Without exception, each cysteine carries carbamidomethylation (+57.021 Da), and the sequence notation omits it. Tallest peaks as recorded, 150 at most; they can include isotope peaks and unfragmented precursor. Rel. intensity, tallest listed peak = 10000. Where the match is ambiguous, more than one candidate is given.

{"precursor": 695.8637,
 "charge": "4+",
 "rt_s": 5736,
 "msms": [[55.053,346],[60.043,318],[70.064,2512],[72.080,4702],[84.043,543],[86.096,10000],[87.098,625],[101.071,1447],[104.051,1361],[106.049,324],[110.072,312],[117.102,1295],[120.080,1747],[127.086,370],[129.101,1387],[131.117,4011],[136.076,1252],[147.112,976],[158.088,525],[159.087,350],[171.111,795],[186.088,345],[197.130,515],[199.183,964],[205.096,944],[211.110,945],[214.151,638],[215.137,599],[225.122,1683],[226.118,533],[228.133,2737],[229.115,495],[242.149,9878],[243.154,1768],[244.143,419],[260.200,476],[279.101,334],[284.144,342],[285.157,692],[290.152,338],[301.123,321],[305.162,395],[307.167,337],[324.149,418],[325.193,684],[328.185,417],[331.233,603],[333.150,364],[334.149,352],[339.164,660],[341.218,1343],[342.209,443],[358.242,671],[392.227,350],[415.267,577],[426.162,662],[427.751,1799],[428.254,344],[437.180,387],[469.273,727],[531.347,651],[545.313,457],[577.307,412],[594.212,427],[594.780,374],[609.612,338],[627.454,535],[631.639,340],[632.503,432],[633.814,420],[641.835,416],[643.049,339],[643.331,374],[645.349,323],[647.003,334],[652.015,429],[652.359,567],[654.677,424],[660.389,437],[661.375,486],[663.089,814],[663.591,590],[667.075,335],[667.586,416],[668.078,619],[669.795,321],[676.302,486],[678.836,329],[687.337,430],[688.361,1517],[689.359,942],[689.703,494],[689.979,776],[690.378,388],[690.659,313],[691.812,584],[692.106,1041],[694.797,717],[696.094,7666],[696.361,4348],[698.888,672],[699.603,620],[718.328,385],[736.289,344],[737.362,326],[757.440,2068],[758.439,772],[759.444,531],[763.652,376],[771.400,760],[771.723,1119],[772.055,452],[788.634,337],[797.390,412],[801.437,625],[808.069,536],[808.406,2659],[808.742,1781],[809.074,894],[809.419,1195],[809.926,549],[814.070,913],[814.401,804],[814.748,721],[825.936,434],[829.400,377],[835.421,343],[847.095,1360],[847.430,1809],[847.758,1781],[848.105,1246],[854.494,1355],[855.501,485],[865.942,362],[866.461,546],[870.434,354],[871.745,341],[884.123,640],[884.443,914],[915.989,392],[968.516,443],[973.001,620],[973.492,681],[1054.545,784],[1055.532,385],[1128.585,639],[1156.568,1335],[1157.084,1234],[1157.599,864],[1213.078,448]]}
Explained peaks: 60.043 = immonium S | 70.064 = immonium P | 72.080 = immonium V | 84.043 = immonium E-H2O | 86.096 = immonium L/I | 87.098 = immonium L/I isotope | 101.071 = immonium Q | 110.072 = immonium H | 120.080 = immonium F | 129.101 = y1-H2O | 136.076 = immonium Y | 147.112 = y1 | 171.111 = LG internal | 186.088 = QG internal | 205.096 = GF internal | 214.151 = a2 | 225.122 = b2-NH3 | 228.133 = QV internal | 242.149 = b2 | 243.154 = b2 isotope | 260.200 = y2 | 285.157 = VQG internal | 328.185 = DVL internal | 331.233 = y3 | 341.218 = b3 | 426.162 = FYD internal | 427.751 = y8++ | 428.254 = y8++ isotope | 469.273 = b4 | 531.347 = y5 | 660.389 = y6 | 667.586 = y23++++ | 757.440 = y7 | 758.439 = y7 isotope | 759.444 = y7 2nd isotope | 809.419 = y14++ | 809.926 = y14++ isotope | 814.070 = y21+++ | 814.401 = y21+++ isotope | 847.095 = y22+++ | 847.430 = y22+++ isotope | 847.758 = y22+++ 2nd isotope | 854.494 = y8 | 855.501 = y8 isotope | 973.001 = y17++ | 1054.545 = y18++ | 1156.568 = y20++
Proposed sequence: LQVQGFYDVLGHYKDYPPELSALK, probability 0.99
Modified residues: none; Elemental formula: C131H194N30O37; Monoisotopic mass: 2779.4221 Da; Matched intensity: 49%; Bonds covered: 14 of 23; Source protein: HEAT repeat domain-containing protein (HFX_1018, I3R3C6); Position in protein: 199-222; Organism: Haloferax mediterranei

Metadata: Biological source: Haloferax mediterranei ATCC 33500. Conditions of this sample: strain: R-4 (ATCC 33500); material: membrane fraction (detergent micelles); genotype: wild type; treatment: anaerobic with 50 mM nitrate (denitrifying); time: 6 days anaerobic incubation; medium: 20% salt water with 0.5% yeast extract; extract: Triton X-100 solubilised membrane proteins; method: reversed-phase peptide LC, positive ESI QTOF, Auto MS/MS. The protease used was trypsin. Fragmentation type: CID.